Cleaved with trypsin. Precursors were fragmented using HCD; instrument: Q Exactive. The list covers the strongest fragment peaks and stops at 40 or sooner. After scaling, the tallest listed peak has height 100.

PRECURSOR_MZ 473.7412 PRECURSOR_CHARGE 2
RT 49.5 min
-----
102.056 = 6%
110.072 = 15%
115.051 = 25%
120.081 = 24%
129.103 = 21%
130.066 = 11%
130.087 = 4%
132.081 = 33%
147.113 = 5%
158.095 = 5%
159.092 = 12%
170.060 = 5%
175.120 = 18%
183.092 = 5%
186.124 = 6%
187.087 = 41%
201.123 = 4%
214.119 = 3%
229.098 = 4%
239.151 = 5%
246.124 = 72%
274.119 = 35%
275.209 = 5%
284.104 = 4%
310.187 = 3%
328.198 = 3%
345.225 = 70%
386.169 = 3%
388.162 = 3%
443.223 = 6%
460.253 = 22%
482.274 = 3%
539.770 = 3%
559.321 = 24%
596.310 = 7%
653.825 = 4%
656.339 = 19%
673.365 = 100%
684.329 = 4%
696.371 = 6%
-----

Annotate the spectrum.
175.12 = y1; 345.23 = y3; 460.25 = y4; 559.32 = y5; 673.37 = y6; 274.12 = b2; 388.16 = b3; 158.10 = y1-NH3; 328.20 = y3-NH3; 443.22 = y4-NH3; 656.34 = y6-NH3; 246.12 = a2; 186.12 = internal NV-CO; 214.12 = internal NV; 386.17 = internal NVDG; 159.09 = W immonium

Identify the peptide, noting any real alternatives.
SWNVDGLR
P(correct): 99%

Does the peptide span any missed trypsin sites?
No missed sites.